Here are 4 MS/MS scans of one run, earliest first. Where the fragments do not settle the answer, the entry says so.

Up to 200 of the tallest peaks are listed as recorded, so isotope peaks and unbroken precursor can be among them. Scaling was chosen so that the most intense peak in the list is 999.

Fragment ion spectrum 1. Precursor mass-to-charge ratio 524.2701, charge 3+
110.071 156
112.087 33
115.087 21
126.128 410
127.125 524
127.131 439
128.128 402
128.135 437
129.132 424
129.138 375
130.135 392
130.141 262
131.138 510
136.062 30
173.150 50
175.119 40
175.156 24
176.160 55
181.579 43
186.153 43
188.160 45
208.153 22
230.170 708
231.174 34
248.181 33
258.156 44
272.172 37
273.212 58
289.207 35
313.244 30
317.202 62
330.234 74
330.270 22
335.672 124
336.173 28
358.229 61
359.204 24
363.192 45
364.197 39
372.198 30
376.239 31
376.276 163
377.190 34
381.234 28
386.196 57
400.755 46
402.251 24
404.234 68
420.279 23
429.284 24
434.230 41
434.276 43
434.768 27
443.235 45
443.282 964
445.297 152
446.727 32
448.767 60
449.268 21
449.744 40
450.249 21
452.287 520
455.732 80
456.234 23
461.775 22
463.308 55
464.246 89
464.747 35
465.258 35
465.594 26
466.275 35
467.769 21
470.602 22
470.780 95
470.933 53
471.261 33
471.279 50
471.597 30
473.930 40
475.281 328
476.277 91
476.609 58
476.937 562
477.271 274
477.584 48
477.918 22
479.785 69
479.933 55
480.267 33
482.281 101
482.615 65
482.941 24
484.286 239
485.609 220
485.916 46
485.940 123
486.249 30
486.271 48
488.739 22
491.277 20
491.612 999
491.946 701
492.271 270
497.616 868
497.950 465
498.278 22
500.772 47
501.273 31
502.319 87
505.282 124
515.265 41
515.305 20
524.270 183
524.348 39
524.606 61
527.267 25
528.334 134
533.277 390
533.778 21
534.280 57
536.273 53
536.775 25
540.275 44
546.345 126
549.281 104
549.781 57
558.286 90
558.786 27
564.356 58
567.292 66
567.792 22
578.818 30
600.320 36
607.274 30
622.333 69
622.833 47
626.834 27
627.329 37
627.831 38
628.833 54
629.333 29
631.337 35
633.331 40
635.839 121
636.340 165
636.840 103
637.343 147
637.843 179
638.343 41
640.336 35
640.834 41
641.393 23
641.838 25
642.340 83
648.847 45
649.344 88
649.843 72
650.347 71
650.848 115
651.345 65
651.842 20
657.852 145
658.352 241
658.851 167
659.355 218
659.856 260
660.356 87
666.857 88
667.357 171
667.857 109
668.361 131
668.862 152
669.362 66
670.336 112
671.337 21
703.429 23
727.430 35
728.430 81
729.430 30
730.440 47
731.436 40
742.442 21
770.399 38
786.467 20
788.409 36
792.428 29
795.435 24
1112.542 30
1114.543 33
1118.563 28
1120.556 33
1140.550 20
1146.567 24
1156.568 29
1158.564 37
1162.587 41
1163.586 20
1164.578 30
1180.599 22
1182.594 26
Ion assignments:
376.276 y1
463.308 y2
317.202 b1
404.234 b2
533.277 b3
670.336 b4
335.672 b4++
386.196 b5++
464.246 b6++
445.297 y2-H2O
546.345 y3-H3PO4
402.251 y5-H3PO4++
470.780 y6-H3PO4++
578.818 y8-H3PO4++
515.265 b3-H2O
377.190 b5-H2O++
455.732 b6-NH3++
549.281 b8-H3PO4++
289.207 a1
376.239 a2
505.282 a3
642.340 a4
491.612 p-H3PO4+++
524.270 p+++
110.071 imm. H
112.087 imm. R-NH3
230.170 cleaved tag
126.128 reporter ion
127.125 reporter ion
127.131 reporter ion
128.128 reporter ion
128.135 reporter ion
129.132 reporter ion
129.138 reporter ion
130.135 reporter ion
130.141 reporter ion
131.138 reporter ion
231.174 cleaved tag M+1
336.173 b4++ M+1
456.234 b6-NH3++ M+1
464.747 b6++ M+1
471.279 y6-H3PO4++ M+1
491.946 p-H3PO4+++ M+1
524.606 p+++ M+1
534.280 b3 M+1
549.781 b8-H3PO4++ M+1
671.337 b4 M+1
Hits: {"(+229.16)-SSEHTRT(+79.97)SK(+229.16)": "40%", "(+229.16)-SSEHTRTS(+79.97)K(+229.16)": "30%", "(+229.16)-SSEHT(+79.97)RTSK(+229.16)": "30%"}
Species: Plasmodium falciparum

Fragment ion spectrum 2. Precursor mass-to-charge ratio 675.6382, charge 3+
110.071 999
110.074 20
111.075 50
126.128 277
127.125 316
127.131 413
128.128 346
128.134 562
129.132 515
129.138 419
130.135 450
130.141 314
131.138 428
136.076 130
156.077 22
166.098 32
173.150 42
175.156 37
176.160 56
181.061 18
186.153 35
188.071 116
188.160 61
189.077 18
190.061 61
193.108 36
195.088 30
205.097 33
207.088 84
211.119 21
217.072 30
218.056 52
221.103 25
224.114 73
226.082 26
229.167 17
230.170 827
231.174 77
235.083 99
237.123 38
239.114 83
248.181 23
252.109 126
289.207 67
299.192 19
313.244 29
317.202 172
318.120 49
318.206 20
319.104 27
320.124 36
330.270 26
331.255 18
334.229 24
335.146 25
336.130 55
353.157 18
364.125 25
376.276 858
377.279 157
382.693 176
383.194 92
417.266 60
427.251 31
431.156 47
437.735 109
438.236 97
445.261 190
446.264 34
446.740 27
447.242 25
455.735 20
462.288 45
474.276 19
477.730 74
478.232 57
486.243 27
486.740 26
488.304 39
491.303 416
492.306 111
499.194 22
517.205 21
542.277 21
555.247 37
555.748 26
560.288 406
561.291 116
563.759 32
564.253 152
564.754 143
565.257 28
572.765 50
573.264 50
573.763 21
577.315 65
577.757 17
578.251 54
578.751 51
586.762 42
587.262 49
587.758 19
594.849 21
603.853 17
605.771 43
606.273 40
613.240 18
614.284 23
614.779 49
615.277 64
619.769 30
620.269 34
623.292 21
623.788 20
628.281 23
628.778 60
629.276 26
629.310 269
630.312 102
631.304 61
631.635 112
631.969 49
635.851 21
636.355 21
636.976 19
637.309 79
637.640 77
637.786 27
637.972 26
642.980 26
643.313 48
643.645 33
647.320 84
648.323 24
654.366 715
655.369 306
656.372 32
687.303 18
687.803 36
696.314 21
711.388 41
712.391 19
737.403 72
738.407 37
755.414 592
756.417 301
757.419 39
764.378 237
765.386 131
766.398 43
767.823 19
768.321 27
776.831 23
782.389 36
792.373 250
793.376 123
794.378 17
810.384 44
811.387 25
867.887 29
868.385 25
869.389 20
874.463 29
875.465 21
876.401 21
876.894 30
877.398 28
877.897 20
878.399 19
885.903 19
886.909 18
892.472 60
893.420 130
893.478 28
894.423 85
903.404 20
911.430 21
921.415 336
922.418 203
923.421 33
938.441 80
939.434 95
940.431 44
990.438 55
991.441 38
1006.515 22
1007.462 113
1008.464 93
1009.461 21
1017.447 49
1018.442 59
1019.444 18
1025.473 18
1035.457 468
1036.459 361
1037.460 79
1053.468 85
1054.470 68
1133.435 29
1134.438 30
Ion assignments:
376.276 y1
491.303 y2
654.366 y3
755.414 y4
892.472 y5
446.740 y5++
1006.515 y6
317.202 b1
445.261 b2
560.288 b3
1133.435 b7
474.276 y2-NH3
636.355 y3-H2O
737.403 y4-H2O
874.463 y5-H2O
437.735 y5-H2O++
427.251 b2-H2O
542.277 b3-H2O
629.310 b4-H3PO4
792.373 b5-H3PO4
921.415 b6-H3PO4
1035.457 b7-H3PO4
586.762 b8-H3PO4++
289.207 a1
417.266 a2
642.980 p-H3PO4+++
211.119 internal HT-CO
221.103 internal HT-H2O
224.114 internal NH-CO
239.114 internal HT
252.109 internal NH
335.146 internal NHT-H2O
353.157 internal NHT
517.205 internal HTYD
110.071 imm. H
136.076 imm. Y
230.170 cleaved tag
126.128 reporter ion
127.125 reporter ion
127.131 reporter ion
128.128 reporter ion
128.134 reporter ion
129.132 reporter ion
129.138 reporter ion
130.135 reporter ion
130.141 reporter ion
131.138 reporter ion
111.075 imm. H M+1
231.174 cleaved tag M+1
318.206 b1 M+1
377.279 y1 M+1
438.236 y5-H2O++ M+1
446.264 b2 M+1
447.242 y5++ M+1
492.306 y2 M+1
561.291 b3 M+1
587.262 b8-H3PO4++ M+1
587.758 b8-H3PO4++ M+2
630.312 b4-H3PO4 M+1
643.313 p-H3PO4+++ M+1
643.645 p-H3PO4+++ M+2
655.369 y3 M+1
656.372 y3 M+2
738.407 y4-H2O M+1
756.417 y4 M+1
757.419 y4 M+2
793.376 b5-H3PO4 M+1
794.378 b5-H3PO4 M+2
875.465 y5-H2O M+1
893.478 y5 M+1
922.418 b6-H3PO4 M+1
923.421 b6-H3PO4 M+2
1036.459 b7-H3PO4 M+1
1037.460 b7-H3PO4 M+2
1134.438 b7 M+1
Hits: {"(+229.16)-SQDS(+79.97)YENHTYDK(+229.16)": "99%"}
Bond coverage: 9 of 11
Species: Plasmodium falciparum

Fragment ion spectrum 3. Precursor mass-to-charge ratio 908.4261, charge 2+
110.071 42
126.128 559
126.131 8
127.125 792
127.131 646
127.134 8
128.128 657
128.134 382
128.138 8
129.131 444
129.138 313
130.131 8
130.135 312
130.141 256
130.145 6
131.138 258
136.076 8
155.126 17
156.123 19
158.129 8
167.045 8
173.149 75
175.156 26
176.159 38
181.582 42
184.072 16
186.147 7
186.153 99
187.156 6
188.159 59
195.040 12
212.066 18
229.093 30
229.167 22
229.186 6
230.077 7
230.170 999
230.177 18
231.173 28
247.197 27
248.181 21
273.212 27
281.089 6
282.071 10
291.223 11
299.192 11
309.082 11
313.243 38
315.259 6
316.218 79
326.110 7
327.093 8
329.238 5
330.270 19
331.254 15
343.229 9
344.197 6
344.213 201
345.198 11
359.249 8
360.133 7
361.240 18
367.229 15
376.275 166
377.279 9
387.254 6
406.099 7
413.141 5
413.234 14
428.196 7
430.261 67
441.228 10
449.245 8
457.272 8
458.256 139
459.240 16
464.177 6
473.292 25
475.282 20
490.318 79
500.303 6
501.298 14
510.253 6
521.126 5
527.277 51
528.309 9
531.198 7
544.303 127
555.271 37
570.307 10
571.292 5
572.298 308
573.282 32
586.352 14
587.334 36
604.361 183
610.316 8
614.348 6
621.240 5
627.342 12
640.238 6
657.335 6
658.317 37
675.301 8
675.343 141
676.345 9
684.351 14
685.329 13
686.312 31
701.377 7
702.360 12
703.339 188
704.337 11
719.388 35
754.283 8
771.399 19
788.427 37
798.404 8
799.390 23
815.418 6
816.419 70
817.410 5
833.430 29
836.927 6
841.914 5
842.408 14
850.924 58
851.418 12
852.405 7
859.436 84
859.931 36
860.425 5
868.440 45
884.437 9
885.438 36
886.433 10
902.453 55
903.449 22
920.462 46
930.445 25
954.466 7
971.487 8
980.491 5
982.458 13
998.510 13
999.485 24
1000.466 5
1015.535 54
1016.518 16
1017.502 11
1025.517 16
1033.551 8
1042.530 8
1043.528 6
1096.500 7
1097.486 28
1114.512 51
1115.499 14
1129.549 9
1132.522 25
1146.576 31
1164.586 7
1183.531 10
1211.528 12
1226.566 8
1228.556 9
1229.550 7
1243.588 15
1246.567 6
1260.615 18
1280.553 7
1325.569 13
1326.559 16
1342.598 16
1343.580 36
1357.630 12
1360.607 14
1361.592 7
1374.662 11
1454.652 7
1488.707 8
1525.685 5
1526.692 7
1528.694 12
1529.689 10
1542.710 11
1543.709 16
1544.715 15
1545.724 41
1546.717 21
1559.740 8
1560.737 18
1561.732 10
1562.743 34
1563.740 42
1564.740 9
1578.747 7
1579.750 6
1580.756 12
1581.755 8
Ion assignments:
376.275 y1
490.318 y2
604.361 y3
719.388 y4
833.430 y5
344.213 b1
458.256 b2
572.298 b3
703.339 b4
816.419 b5
359.249 y1-NH3
473.292 y2-NH3
586.352 y3-H2O
587.334 y3-NH3
701.377 y4-H2O
702.360 y4-NH3
815.418 y5-H2O
902.453 y6-H3PO4
1015.535 y7-H3PO4
1146.576 y8-H3PO4
1260.615 y9-H3PO4
1374.662 y10-H3PO4
441.228 b2-NH3
555.271 b3-NH3
685.329 b4-H2O
686.312 b4-NH3
798.404 b5-H2O
799.390 b5-NH3
885.438 b6-H3PO4
999.485 b7-H3PO4
1114.512 b8-H3PO4
1228.556 b9-H3PO4
1342.598 b10-H3PO4
316.218 a1
430.261 a2
544.303 a3
675.343 a4
788.427 a5
859.436 p-H3PO4++
229.093 internal NN
230.077 internal ND
281.089 internal IS(+79.97)
360.133 internal NNM
230.170 cleaved tag
126.128 reporter ion
126.131 reporter ion
127.125 reporter ion
127.131 reporter ion
127.134 reporter ion
128.128 reporter ion
128.134 reporter ion
128.138 reporter ion
129.131 reporter ion
129.138 reporter ion
130.131 reporter ion
130.135 reporter ion
130.141 reporter ion
130.145 reporter ion
131.138 reporter ion
231.173 cleaved tag M+1
377.279 y1 M+1
676.345 a4 M+1
704.337 b4 M+1
859.931 p-H3PO4++ M+1
903.449 y6-H3PO4 M+1
1229.550 b9-H3PO4 M+1
Hits: {"(+229.16)-NNNMIS(+79.97)NDNNK(+229.16)": "99%"}
Bond coverage: 10 of 10
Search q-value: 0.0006
Species: Plasmodium falciparum

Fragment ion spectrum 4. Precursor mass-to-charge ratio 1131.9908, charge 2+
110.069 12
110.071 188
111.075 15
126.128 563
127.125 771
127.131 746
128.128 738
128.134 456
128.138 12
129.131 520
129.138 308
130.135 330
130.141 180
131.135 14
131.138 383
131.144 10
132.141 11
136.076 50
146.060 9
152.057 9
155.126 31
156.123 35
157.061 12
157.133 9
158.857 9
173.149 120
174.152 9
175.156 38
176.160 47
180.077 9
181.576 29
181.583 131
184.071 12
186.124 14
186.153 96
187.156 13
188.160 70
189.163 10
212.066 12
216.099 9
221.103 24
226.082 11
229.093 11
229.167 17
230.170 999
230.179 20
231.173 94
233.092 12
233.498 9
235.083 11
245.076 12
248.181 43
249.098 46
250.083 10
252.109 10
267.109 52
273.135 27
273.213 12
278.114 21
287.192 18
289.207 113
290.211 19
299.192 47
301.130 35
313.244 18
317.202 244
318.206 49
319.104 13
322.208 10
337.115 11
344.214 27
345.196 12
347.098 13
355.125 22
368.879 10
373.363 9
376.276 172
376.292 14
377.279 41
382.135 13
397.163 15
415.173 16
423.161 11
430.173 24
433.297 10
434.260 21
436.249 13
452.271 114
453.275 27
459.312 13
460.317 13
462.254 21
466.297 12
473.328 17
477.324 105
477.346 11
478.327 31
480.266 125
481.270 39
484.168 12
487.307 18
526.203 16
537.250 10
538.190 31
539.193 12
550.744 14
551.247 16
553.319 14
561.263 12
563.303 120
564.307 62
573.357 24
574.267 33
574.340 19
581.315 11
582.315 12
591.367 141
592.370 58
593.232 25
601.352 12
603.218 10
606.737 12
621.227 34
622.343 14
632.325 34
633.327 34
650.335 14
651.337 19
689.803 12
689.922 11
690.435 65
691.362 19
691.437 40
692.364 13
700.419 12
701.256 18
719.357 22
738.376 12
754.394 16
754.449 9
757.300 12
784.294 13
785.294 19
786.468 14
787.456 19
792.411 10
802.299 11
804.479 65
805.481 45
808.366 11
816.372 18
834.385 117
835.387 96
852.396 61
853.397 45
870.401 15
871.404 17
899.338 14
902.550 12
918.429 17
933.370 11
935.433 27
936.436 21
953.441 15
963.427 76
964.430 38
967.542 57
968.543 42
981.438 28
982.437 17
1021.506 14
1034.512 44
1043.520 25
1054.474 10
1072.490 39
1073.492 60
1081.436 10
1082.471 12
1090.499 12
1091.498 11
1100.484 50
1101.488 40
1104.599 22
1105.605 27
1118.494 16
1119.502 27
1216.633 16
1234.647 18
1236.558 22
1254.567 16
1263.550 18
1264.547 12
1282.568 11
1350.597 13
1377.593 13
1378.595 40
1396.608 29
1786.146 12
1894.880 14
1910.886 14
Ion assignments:
376.276 y1
477.324 y2
591.367 y3
690.435 y4
804.479 y5
317.202 b1
480.266 b2
459.312 y2-H2O
573.357 y3-H2O
574.340 y3-NH3
786.468 y5-H2O
787.456 y5-NH3
462.254 b2-H2O
563.303 b3-H3PO4
650.335 b4-H3PO4
852.396 b6-H3PO4
981.438 b7-H3PO4
1118.494 b8-H3PO4
289.207 a1
452.271 a2
382.135 internal DEH
110.071 imm. H
136.076 imm. Y
230.170 cleaved tag
126.128 reporter ion
127.125 reporter ion
127.131 reporter ion
128.128 reporter ion
128.134 reporter ion
128.138 reporter ion
129.131 reporter ion
129.138 reporter ion
130.135 reporter ion
130.141 reporter ion
131.135 reporter ion
131.138 reporter ion
131.144 reporter ion
111.075 imm. H M+1
132.141 reporter ion M+1
231.173 cleaved tag M+1
290.211 a1 M+1
318.206 b1 M+1
377.279 y1 M+1
453.275 a2 M+1
478.327 y2 M+1
481.270 b2 M+1
564.307 b3-H3PO4 M+1
592.370 y3 M+1
691.437 y4 M+1
805.481 y5 M+1
853.397 b6-H3PO4 M+1
982.437 b7-H3PO4 M+1
Hits: {"(+229.16)-SYT(+79.97)SSDEHY(+79.97)NVNTK(+229.16)": "55%", "(+229.16)-SYTS(+79.97)SDEHY(+79.97)NVNTK(+229.16)": "15%", "(+229.16)-SYTSS(+79.97)DEHY(+79.97)NVNTK(+229.16)": "10%", "(+229.16)-SYT(+79.97)SS(+79.97)DEHYNVNTK(+229.16)": "10%"}
Species: Plasmodium falciparum

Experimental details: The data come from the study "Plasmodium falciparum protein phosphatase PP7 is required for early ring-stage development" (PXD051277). Origin (species): Plasmodium falciparum 3D7. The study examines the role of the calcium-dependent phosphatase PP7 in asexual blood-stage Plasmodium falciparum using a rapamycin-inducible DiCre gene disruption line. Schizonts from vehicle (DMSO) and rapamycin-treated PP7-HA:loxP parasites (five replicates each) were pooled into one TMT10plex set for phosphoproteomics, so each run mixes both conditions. The digestion used trypsin. Instrument: Orbitrap Eclipse; fragmentation: HCD.